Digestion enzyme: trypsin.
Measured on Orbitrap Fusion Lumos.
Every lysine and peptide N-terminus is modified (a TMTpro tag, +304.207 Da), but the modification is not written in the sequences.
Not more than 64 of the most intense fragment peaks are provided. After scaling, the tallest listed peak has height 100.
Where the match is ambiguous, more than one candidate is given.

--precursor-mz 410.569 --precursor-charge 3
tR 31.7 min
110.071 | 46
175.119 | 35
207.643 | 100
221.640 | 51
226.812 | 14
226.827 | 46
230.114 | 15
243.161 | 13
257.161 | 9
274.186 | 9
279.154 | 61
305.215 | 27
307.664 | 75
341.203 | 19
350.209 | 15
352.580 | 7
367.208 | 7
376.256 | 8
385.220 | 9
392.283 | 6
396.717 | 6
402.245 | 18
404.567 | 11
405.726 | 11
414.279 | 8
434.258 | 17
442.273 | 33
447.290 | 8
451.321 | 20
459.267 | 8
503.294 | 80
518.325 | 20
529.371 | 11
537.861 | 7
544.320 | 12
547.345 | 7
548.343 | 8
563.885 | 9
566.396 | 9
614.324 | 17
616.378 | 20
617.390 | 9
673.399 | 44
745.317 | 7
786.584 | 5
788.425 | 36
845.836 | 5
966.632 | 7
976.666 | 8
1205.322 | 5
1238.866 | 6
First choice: HN(+0.98)GLTQVR - 0.99
Elemental formula: C46[13C]7H89N15[15N]2O16
Theoretical neutral mass: 1228.6849 Da
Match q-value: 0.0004
Taxon: Bdellovibrio bacteriovorus
Neutral mass: 1228.685 Da
Residues whose order the peaks leave open: none
Peak identities:
| m/z | ion |
|---|---|
| 110.071 | imm H |
| 175.119 | y1 |
| 221.640 | b1^2 |
| 230.114 | internal TQ |
| 257.161 | y2-NH3 |
| 274.186 | y2 |
| 279.154 | b2^2 |
| 305.215 | whole tag |
| 307.664 | b3^2 |
| 385.220 | y3-NH3 |
| 402.245 | y3 |
| 404.567 | parent-H2O^3 |
| 405.726 | b5-H2O^2 |
| 414.279 | a1 |
| 442.273 | b1 |
| 503.294 | y4 |
| 614.324 | b3 |
| 616.378 | y5 |
| 673.399 | y6 |
| 788.425 | y7 |